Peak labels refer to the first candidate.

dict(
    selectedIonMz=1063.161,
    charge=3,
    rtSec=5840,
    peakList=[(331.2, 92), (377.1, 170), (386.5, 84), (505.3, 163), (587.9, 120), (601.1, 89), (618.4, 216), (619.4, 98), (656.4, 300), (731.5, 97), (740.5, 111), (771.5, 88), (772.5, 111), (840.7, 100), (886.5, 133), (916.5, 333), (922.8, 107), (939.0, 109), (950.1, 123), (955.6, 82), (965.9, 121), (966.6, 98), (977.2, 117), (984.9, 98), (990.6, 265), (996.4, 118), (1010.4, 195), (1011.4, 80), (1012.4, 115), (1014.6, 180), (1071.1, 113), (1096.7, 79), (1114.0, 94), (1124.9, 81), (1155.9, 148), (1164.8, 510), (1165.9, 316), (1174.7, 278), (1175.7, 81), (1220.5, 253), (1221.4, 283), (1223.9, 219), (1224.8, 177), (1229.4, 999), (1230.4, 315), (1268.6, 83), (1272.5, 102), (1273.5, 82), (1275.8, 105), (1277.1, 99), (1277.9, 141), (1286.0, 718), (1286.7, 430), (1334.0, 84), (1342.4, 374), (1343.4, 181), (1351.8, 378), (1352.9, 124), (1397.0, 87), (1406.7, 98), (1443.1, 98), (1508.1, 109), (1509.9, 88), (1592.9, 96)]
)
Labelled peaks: 377.1 [b3]; 386.5 [y6^2+]; 505.3 [b4]; 587.9 [y9^2+]; 618.4 [b5]; 619.4 [b5 isotope]; 656.4 [y5]; 731.5 [b6]; 771.5 [y6]; 840.7 [y14^2+]; 886.5 [y7]; 922.8 [b16^2+]; 965.9 [y16^2+]; 1014.6 [y8]; 1164.8 [y20^2+]; 1174.7 [y9]; 1175.7 [y9 isotope]; 1229.4 [y21^2+]; 1286.0 [y22^2+]; 1342.4 [y23^2+]; 1592.9 [y13]
Proposed peptide: [+27.9949]-QGYQLIEGNQVLHSFTAVC[+57.0215]QDDGTWHR
Est. probability: 85%
PTMs: formylation on the N-terminus and carbamidomethylation on C19
Molecular formula: C138H203N41O45S
Bonds covered: 14 of 26
Protein: Complement C1r subcomponent (C1R, P00736)
Position in protein: 340-366
Species: Homo sapiens
Order taken from the database: Q1-Y3, G8-V11, L12-H13, F15-T16, A17-V18, G23-R27

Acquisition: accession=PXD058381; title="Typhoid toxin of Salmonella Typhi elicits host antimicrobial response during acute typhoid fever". Species: Homo sapiens. The sample: material: blood plasma, immunodepleted of 14 abundant proteins. Protease used: trypsin. Fragmentation by CID; spectra measured on LTQ Orbitrap Elite. Fragment m/z values are accurate only to about 0.5.